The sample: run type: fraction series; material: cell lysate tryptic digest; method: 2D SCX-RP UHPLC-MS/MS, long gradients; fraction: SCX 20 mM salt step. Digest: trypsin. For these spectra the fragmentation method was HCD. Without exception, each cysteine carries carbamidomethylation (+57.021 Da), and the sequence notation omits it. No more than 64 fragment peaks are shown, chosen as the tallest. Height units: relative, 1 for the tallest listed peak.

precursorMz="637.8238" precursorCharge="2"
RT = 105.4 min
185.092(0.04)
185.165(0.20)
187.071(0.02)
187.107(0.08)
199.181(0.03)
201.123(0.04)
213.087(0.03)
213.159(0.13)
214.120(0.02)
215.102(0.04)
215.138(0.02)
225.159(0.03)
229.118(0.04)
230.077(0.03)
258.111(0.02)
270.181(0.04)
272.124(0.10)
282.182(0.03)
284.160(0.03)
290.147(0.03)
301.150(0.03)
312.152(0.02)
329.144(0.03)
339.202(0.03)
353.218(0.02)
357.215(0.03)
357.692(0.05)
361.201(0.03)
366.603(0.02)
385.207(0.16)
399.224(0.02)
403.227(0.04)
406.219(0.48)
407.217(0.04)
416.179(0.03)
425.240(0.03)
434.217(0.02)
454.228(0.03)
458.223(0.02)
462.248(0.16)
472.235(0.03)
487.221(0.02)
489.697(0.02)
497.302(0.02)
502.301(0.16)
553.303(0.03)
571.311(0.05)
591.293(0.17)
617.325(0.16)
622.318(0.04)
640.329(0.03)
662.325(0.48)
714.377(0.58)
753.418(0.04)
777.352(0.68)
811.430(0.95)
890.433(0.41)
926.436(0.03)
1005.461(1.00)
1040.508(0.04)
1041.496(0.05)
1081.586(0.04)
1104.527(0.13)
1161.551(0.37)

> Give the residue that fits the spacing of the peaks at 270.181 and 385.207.
A residue mass of 115.027, that of aspartate (D), matches the observed gap of 115.026.

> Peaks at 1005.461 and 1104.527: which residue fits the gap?
The peaks are 99.066 apart, matching valine (V) with residue mass 99.068.

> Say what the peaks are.
361.201 y2, 462.248 y3, 591.293 y4, 662.325 y5, 777.352 y6, 890.433 y7, 1005.461 y8, 1104.527 y9, 1161.551 y10, 270.181 b3, 385.207 b4, 357.215 a4, 187.071 internal-DA, 187.107 internal-VD-CO, 201.123 internal-DL-CO, 215.102 internal-VD, 229.118 internal-DL, 272.124 internal-GVD

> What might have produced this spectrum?
LGVDLDAQ[Deamidated]TWR (confidence 99%)

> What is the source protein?
Trifunctional purine biosynthetic protein adenosine-3 (GART, P22102), residues 698 to 708.

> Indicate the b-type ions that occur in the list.
b3 and b4.

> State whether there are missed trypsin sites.
Missed cleavages: none.

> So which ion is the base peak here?
m/z 1005.461 is assigned as y8, that is, the last 8 residues (DLDAQTWR), charge 1+.